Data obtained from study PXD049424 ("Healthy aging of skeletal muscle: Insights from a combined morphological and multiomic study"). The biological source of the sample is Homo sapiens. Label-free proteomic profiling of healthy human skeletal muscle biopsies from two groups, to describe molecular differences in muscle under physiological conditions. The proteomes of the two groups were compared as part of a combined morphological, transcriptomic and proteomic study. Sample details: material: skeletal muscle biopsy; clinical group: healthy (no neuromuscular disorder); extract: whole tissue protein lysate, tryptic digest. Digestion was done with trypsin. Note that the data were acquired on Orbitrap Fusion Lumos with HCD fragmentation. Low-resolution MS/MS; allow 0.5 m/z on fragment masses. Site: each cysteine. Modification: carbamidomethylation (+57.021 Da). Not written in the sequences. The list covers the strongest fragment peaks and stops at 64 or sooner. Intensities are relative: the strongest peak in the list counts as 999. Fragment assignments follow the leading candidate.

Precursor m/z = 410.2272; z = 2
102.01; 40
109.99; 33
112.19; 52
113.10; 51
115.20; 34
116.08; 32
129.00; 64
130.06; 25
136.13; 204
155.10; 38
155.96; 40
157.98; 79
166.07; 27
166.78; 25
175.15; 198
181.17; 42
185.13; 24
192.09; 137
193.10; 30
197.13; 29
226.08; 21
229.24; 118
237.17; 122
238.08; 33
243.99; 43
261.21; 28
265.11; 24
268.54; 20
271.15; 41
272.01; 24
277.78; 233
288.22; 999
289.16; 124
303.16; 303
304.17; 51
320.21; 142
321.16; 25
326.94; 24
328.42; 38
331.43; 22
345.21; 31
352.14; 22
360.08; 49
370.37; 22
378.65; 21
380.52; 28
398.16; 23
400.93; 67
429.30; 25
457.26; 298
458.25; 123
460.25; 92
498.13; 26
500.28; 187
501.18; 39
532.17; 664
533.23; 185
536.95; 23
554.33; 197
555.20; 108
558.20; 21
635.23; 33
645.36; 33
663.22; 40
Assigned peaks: 175.15: y1, 288.22: y2, 645.36: b6, 102.01: a1, 532.17: y4 or b5
Proposed sequence: EGTLMIR
Posterior probability: 0.25
Other contenders: something else 0.75
Observed mass: 818.440 Da